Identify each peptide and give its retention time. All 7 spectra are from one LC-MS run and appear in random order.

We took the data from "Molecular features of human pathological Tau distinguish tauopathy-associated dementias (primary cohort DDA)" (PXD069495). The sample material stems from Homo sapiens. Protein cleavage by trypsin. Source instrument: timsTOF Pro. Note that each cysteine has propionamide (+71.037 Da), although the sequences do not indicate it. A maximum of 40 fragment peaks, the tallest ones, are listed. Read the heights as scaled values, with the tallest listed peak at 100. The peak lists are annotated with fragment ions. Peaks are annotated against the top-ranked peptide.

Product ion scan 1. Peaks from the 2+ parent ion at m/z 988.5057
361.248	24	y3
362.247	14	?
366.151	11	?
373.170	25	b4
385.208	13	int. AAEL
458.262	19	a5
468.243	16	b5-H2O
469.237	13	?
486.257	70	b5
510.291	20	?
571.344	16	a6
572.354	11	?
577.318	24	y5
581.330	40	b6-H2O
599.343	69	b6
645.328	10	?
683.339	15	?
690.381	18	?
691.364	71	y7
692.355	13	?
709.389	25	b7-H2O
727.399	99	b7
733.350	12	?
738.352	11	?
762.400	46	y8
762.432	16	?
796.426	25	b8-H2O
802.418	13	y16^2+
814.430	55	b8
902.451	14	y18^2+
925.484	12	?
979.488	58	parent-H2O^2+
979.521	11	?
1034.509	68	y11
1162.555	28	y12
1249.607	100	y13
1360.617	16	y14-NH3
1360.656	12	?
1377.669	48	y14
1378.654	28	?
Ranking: {"TAAELLQSQGSQAGGSQ(deam)TLK": 0.95}
tR = 44.5 min

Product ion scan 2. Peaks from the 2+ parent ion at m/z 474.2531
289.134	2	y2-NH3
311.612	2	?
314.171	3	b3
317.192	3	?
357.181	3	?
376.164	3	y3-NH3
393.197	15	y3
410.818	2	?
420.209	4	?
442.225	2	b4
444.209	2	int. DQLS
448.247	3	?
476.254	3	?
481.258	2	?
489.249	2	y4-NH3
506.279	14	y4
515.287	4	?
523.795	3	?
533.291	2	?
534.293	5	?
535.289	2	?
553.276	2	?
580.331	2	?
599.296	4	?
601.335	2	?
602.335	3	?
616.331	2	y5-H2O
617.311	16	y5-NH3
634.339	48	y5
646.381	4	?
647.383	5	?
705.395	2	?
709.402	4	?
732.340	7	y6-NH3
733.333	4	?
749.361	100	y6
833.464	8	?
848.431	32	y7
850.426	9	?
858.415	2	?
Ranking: {"VVDQLSMR": 0.99}
tR = 60.0 min

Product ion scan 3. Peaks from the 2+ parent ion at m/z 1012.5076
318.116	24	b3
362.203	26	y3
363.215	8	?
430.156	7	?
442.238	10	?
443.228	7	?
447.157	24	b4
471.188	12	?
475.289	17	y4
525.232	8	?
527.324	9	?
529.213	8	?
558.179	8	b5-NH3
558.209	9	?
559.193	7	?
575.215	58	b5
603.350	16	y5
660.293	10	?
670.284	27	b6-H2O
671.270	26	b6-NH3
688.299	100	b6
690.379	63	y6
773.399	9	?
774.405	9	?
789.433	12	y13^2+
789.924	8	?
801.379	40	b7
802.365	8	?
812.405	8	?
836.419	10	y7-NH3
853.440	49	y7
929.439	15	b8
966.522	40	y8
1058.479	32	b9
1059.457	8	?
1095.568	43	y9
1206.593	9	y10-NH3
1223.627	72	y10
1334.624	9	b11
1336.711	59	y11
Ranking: {"N(deam)MAEQIIQEIYSQIQSK": 0.98}
tR = 103.6 min

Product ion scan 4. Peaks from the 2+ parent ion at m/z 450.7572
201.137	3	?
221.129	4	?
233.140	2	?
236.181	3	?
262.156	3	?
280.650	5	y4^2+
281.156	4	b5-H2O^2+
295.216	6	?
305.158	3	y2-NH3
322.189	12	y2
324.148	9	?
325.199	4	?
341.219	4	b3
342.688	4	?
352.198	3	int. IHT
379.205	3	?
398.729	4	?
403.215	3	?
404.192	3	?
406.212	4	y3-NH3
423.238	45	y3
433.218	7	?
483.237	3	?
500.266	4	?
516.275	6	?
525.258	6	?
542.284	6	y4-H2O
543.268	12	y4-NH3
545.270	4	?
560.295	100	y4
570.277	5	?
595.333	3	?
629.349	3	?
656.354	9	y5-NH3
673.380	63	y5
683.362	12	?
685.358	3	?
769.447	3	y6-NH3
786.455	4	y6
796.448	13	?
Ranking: {"NLIHTFR": 0.99}
tR = 57.4 min

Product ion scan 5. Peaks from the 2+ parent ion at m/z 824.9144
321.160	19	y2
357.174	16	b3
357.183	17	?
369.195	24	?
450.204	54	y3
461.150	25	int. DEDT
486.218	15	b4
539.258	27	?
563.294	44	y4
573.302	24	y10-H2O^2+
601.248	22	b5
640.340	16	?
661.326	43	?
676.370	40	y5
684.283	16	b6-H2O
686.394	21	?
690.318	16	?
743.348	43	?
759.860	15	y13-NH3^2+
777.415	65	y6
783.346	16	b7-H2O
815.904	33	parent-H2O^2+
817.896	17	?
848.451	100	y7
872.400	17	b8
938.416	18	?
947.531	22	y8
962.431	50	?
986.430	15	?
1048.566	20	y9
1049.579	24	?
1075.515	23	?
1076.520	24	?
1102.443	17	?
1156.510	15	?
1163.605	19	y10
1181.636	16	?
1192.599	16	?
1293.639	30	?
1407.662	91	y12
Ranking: {"LQDEDTVATLLECK": 0.99}
tR = 67.7 min

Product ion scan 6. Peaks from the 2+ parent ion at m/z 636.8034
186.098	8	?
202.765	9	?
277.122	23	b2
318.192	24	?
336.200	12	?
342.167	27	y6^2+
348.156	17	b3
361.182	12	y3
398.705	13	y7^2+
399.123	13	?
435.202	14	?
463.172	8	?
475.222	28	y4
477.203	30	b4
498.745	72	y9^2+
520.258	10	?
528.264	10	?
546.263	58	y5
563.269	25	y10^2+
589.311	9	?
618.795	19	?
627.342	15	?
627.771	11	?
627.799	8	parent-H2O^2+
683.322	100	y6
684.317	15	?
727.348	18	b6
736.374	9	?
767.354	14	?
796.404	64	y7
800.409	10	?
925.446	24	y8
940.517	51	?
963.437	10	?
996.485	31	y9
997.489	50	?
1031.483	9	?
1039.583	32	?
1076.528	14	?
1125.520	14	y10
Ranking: {"FEAELHANADR": 0.99}
tR = 27.7 min

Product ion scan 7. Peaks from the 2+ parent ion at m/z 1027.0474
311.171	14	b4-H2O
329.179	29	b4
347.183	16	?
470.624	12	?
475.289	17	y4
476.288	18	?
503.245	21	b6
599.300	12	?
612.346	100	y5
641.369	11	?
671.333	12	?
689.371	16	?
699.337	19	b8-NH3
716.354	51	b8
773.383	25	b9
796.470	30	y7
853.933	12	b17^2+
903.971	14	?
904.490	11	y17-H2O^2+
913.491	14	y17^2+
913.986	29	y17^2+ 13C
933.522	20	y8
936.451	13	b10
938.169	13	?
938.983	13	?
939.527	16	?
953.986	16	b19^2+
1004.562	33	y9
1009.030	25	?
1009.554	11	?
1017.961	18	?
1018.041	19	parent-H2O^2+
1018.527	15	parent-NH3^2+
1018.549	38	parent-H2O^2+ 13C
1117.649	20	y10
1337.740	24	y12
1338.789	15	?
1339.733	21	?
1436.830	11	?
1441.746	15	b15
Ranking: {"AGVTSSNVGYLAHAIHQVTK": 0.99}
tR = 63.7 min